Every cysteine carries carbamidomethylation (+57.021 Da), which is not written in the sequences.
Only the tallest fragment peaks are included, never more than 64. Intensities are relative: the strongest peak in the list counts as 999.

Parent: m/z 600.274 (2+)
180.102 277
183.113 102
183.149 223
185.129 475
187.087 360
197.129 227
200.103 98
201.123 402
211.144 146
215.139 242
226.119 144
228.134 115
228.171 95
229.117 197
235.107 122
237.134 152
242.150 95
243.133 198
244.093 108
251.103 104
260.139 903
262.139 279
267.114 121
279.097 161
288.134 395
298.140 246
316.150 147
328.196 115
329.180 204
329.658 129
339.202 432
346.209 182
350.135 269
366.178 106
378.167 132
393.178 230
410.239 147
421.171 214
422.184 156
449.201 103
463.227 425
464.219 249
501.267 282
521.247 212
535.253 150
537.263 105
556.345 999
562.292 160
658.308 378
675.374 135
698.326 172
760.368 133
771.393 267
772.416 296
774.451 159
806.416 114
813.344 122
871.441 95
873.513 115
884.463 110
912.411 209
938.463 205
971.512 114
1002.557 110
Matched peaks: 260.139 -> a2, 288.134 -> b2, 262.139 -> y2, 464.219 -> y4, 393.178 -> y3, 912.411 -> y8, 535.253 -> y5, 813.344 -> y7
Hits: {"TWVDYAAMDK": "very strong"}
Mods: none
Matched intensity: 18%
Backbone bonds with an ion: 6 of 9
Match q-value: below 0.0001
From protein: MORN repeat-containing protein 3 (LMXM_31_0420, E9B2G3)
Position in protein: 676-685
Organism: Leishmania mexicana
Measured neutral mass: 1198.533 Da
Residues whose order the peaks leave open: T1-W2, D4-Y5, D9-K10

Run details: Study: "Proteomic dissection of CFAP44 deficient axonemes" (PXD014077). Source species: Leishmania mexicana MHOM/GT/2001/U1103. The study asks how loss of the axonemal protein CFAP44 changes the protein composition of the Leishmania mexicana flagellar axoneme. Flagellar skeletons were purified from CFAP44 knockout promastigotes and the parental Cas9 T7 line and compared by label-free quantitative proteomics. Experimental condition: strain: MHOM/GT/2001/U1103 Cas9 T7; material: flagellar skeletons (axonemes) of promastigotes; genotype: parental (Cas9 T7); extract: detergent- and salt-insoluble flagellar skeleton fraction. For digestion, trypsin was used. Acquisition details: instrument Q Exactive, fragmentation HCD.